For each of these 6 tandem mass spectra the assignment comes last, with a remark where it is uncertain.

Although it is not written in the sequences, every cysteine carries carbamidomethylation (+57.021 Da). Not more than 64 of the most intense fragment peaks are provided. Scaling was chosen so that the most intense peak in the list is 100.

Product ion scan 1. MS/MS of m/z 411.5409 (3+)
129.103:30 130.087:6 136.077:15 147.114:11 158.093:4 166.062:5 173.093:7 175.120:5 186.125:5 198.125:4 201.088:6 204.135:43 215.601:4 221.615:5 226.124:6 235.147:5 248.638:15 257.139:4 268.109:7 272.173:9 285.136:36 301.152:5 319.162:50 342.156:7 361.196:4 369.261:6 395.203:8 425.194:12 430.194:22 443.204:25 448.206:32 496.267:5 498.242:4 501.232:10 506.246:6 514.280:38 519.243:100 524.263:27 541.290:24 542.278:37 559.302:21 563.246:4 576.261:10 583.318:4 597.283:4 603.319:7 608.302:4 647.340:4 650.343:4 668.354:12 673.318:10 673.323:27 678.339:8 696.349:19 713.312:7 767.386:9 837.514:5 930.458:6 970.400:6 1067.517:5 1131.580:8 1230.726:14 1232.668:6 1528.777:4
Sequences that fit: no reliable match

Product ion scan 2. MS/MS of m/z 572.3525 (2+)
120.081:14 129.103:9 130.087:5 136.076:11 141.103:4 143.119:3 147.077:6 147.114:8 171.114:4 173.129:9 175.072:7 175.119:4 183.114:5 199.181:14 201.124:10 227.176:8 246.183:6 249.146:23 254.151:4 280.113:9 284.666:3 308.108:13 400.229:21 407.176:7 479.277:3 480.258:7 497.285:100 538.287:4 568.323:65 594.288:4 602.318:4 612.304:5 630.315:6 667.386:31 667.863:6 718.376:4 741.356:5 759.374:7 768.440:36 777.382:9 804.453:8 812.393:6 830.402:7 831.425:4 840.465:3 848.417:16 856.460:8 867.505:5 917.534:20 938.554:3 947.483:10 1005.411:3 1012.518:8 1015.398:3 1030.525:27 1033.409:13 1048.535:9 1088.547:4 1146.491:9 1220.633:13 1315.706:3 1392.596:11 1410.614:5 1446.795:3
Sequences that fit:
1. LLLDTLQLSK [about even]
Explained peaks:
120.081 14 n/a
129.103 9 y1-H2O
130.087 5 y1-NH3
136.076 11 n/a
141.103 4 n/a
143.119 3 n/a
147.077 6 n/a
147.114 8 y1
171.114 4 n/a
173.129 9 n/a
175.072 7 n/a
175.119 4 n/a
183.114 5 n/a
199.181 14 a2
201.124 10 n/a
227.176 8 b2
246.183 6 n/a
249.146 23 n/a
254.151 4 n/a
280.113 9 n/a
284.666 3 n/a
308.108 13 n/a
400.229 21 n/a
407.176 7 n/a
479.277 3 n/a
480.258 7 n/a
497.285 100 n/a
538.287 4 n/a
568.323 65 n/a
594.288 4 n/a
602.318 4 n/a
612.304 5 n/a
630.315 6 n/a
667.386 31 n/a
667.863 6 n/a
718.376 4 n/a
741.356 5 n/a
759.374 7 n/a
768.440 36 n/a
777.382 9 n/a
804.453 8 y7
812.393 6 n/a
830.402 7 n/a
831.425 4 n/a
840.465 3 n/a
848.417 16 n/a
856.460 8 n/a
867.505 5 n/a
917.534 20 y8
938.554 3 n/a
947.483 10 n/a
1005.411 3 n/a
1012.518 8 n/a
1015.398 3 n/a
1030.525 27 n/a
1033.409 13 n/a
1048.535 9 n/a
1088.547 4 n/a
1146.491 9 n/a
1220.633 13 n/a
1315.706 3 n/a
1392.596 11 n/a
1410.614 5 n/a
1446.795 3 n/a

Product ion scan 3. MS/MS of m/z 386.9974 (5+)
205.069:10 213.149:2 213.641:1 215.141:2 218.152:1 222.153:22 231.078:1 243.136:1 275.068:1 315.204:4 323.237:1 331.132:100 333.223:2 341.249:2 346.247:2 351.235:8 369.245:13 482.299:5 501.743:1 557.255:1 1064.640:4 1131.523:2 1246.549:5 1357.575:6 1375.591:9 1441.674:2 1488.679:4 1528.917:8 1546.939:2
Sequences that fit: no reliable match

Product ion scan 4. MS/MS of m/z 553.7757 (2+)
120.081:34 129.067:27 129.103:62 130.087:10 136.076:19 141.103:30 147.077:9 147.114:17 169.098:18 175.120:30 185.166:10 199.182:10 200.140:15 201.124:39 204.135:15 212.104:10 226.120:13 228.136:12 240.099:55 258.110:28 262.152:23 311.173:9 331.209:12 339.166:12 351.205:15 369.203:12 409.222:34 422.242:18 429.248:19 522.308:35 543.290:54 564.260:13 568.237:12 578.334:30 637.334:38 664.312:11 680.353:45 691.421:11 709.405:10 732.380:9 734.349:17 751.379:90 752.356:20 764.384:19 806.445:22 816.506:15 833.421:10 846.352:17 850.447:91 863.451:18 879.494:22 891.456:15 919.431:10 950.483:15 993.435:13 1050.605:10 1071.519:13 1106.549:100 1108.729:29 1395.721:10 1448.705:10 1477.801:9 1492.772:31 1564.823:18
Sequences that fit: unidentified

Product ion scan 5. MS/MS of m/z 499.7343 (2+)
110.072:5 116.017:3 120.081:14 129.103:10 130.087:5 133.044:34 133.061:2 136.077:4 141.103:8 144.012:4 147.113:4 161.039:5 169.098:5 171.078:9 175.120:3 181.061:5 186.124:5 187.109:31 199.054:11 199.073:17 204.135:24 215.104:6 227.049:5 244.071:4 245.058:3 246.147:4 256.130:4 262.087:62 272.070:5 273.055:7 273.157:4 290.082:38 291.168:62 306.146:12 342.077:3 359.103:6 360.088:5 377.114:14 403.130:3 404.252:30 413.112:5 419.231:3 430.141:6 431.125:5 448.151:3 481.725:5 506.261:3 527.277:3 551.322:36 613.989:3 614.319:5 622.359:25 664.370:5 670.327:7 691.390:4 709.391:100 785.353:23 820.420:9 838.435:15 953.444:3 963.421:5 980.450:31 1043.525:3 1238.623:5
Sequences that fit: unidentified

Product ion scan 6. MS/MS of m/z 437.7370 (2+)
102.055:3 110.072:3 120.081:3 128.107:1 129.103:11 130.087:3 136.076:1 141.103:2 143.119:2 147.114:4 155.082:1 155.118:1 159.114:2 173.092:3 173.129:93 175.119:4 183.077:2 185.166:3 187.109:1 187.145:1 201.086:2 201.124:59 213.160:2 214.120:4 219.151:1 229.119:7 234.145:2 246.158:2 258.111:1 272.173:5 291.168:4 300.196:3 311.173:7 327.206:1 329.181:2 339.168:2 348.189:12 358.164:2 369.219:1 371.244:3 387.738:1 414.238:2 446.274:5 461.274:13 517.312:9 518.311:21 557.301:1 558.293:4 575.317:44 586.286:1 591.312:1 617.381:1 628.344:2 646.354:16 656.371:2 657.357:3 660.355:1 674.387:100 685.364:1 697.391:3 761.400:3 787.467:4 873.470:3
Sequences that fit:
1. DLEASIAR [about even]
Explained peaks:
102.055 3 imm. E
110.072 3 n/a
120.081 3 n/a
128.107 1 n/a
129.103 11 n/a
130.087 3 n/a
136.076 1 n/a
141.103 2 n/a
143.119 2 n/a
147.114 4 n/a
155.082 1 n/a
155.118 1 n/a
159.114 2 n/a
173.092 3 n/a
173.129 93 n/a
175.119 4 y1
183.077 2 n/a
185.166 3 n/a
187.109 1 n/a
187.145 1 n/a
201.086 2 n/a
201.124 59 a2
213.160 2 n/a
214.120 4 n/a
219.151 1 n/a
229.119 7 b2
234.145 2 n/a
246.158 2 y2
258.111 1 n/a
272.173 5 n/a
291.168 4 n/a
300.196 3 n/a
311.173 7 n/a
327.206 1 n/a
329.181 2 n/a
339.168 2 n/a
348.189 12 n/a
358.164 2 b3
369.219 1 n/a
371.244 3 n/a
387.738 1 n/a
414.238 2 n/a
446.274 5 y4
461.274 13 n/a
517.312 9 y5
518.311 21 n/a
557.301 1 n/a
558.293 4 n/a
575.317 44 n/a
586.286 1 n/a
591.312 1 n/a
617.381 1 n/a
628.344 2 y6-H2O
646.354 16 y6
656.371 2 n/a
657.357 3 n/a
660.355 1 n/a
674.387 100 n/a
685.364 1 n/a
697.391 3 n/a
761.400 3 n/a
787.467 4 n/a
873.470 3 n/a

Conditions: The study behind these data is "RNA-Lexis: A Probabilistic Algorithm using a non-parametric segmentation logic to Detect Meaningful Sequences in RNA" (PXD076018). Origin (species): Homo sapiens. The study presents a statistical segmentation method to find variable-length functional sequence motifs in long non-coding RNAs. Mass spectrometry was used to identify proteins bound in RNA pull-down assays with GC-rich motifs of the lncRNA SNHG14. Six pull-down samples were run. Proteolysis: trypsin. Instrument: Orbitrap Exploris 480. Charge deconvolution was applied to those fragments whose charge was readable.